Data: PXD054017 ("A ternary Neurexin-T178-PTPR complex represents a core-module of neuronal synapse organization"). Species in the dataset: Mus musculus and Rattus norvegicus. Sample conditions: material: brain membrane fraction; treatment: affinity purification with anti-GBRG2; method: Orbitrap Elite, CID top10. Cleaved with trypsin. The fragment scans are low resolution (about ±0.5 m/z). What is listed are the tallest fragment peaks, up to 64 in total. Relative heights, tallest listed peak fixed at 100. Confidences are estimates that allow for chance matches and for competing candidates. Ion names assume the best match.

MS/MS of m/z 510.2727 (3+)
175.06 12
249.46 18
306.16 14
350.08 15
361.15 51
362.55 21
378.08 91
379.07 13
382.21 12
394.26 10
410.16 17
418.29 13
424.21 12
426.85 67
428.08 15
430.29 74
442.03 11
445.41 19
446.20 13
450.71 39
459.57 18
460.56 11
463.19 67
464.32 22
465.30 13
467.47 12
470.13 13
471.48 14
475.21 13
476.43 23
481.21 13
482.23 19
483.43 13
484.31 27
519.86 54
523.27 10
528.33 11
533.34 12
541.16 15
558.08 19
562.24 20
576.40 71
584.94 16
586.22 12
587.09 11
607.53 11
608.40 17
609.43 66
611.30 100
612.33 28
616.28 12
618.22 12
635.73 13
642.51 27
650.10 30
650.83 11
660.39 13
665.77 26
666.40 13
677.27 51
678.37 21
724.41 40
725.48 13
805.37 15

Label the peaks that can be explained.
y1 175.06, y2 361.15, y4 611.30, y5 724.41, y6++ 426.85, y7++ 484.31, y8++ 519.86, y9++ 576.40, y10+++ 430.29, b3 378.08, b5 562.24, b6 677.27, b7 805.37, b10++ 584.94, y3-NH3 481.21, b8-H2O++ 450.71, a3 350.08, b3 iso1 379.07, y4 iso1 612.33, b6 iso1 678.37, y5 iso1 725.48

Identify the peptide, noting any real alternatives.
#1 [-17.0265]-QEHIADKLLHWR (99%)

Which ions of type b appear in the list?
b3, b5, b6, b7 and b10.

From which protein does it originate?
BCL11 transcription factor A (Bcl11a, Q9QYE3, Mus musculus), residues 124 to 135 (other genes whose proteins hold it: 1).

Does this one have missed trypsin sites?
The sequence shows 1: after K7.

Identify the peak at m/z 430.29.
Peak m/z 430.29 -> y10+++: the last 10 residues (HIADKLLHWR), charge 3+.